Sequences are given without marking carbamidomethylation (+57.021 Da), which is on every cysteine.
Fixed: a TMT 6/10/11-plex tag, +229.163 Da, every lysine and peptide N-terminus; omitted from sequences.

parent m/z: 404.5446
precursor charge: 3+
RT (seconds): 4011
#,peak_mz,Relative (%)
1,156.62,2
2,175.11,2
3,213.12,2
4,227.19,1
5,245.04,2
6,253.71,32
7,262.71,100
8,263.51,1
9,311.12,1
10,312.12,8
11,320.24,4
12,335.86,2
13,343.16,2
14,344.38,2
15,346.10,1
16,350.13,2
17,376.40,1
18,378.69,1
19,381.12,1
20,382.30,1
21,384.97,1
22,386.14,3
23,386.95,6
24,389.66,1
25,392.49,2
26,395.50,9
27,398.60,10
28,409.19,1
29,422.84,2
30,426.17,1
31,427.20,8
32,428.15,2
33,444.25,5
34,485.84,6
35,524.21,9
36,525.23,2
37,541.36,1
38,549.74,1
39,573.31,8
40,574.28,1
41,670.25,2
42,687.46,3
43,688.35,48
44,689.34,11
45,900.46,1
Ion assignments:
175.11 → y1+ +R
312.12 → y2+ +H
427.20 → y3+ +N(+0.98)
524.21 → y4+ +P
262.71 → y4++
320.24 → y5++ +D
343.16 → b1+ +L
444.25 → b2+ +T
573.31 → b3+ +E
688.35 → b4+ +D
900.46 → b6+ +PN(+0.98)
253.71 → y4-H2O++
398.60 → prec-H2O+++
428.15 → y3+ M+1
525.23 → y4+ M+1
574.28 → b3+ M+1
689.34 → b4+ M+1
Proposed peptide: LTEDPN(+0.98)HR
Reliability: 95%
Mods: deamidation on N6; Elemental formula: C48[13C]4H83N14[15N]O18; Mass error: -2.1 ppm; Explained intensity: 81%; From protein: Choline dehydrogenase, mitochondrial (Chdh, Q6UPE0); Protein's organism: Rattus norvegicus; Order not fixed by the main ion series: none

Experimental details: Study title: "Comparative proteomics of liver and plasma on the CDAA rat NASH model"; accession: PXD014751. organism=Rattus norvegicus. Sample conditions: strain: Han Wistar (RjHan:WI); time: 12 weeks on diet; diet: CDAA and CSAA animals mixed in one TMT plex. The peptides result from digestion with trypsin. The instrument was Orbitrap Fusion Lumos, and the fragmentation method was CID. Expect fragment mass errors of up to 0.5 m/z.